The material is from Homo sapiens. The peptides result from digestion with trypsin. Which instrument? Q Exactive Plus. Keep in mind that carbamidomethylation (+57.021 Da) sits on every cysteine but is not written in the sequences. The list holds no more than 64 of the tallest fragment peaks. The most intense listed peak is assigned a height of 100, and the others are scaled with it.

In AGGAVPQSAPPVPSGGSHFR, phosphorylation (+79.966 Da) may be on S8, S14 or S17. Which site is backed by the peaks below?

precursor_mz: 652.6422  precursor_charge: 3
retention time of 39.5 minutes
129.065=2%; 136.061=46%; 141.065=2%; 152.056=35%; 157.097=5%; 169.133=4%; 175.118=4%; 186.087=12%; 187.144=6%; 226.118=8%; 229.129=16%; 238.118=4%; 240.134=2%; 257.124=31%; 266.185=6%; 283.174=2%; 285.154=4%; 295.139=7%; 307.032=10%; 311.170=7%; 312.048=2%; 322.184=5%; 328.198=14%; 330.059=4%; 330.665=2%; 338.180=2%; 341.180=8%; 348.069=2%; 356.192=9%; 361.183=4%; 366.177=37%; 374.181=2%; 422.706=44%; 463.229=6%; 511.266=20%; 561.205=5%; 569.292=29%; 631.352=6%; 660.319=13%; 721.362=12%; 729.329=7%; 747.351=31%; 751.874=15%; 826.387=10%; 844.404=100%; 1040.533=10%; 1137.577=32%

The site is S8, and the peptide is written AGGAVPQS[Phospho]APPVPSGGSHFR. Fits S8, not S14: y8(2+) at 422.706, y8 at 844.404 and y11 at 1137.577. On the basis of y8(2+) at 422.706, y8 at 844.404 and y11 at 1137.577, the site that fits is S8, not S17.

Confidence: almost certain
Peak identities:
- b2, 129.07
- y1, 175.12
- b3, 186.09
- internal PQ, 226.12
- a4, 229.13
- b4, 257.12
- internal GGAV, 285.15
- y2, 322.18
- a5, 328.20
- y6(2+), 330.67
- b5-H2O, 338.18
- internal VPSG, 341.18
- b5, 356.19
- y7(2+), 374.18
- y8(2+), 422.71
- internal PQS[Phospho]AP, 561.21
- y11(2+), 569.29
- y6, 660.32
- b9-H3PO4, 721.36
- y7, 747.35
- y15-H3PO4(2+), 751.87
- y8-H2O, 826.39
- y8, 844.40
- y10, 1040.53
- y11, 1137.58